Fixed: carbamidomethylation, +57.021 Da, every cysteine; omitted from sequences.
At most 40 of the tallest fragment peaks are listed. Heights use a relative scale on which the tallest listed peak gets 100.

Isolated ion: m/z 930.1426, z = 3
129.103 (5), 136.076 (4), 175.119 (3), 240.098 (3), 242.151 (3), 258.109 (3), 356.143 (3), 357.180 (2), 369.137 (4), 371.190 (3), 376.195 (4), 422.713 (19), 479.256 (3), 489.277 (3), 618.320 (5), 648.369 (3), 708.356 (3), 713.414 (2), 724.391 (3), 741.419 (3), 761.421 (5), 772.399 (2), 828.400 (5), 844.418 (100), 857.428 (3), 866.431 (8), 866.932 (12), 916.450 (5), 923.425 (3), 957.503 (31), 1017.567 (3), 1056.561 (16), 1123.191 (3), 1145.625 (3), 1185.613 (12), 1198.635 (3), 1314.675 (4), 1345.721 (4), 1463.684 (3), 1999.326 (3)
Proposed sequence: EKLQEIYLQAEEQEVLPEELSNR picked at isotope +1
Chance of being right: 90%
Modified residues: none | Molecular formula: C121H195N31O44 | Share of listed intensity explained: 82% | Bonds covered: 12 of 22 | Protein's organism: Homo sapiens | Order not shown by the fragments: E1-I6, Y7-L8, A10-E11, E12-Q13, P17-E18, S21-N22
Fragment ions: 175.119 y1 +R, 376.195 y3 +SN, 489.277 y4 +L, 618.320 y5 +E, 844.418 y7 +PE, 422.713 y7++, 957.503 y8 +L, 479.256 y8++, 1056.561 y9 +V, 1185.613 y10 +E, 741.419 b6, 1017.567 b8 +YL, 1145.625 b9 +Q, 1345.721 b11 +AE, 866.431 b14++ +EQE, 724.391 b6-NH3, 1198.635 b10-H2O, 857.428 b14-H2O++, 240.098 QE-H2O internal, 242.151 LQ internal, 258.109 QE internal, 357.180 QEV internal, 136.076 imm Y, 866.932 b14++ iso1

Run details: The sample material stems from Homo sapiens. Digestion protease: trypsin. Fragmentation technique: HCD.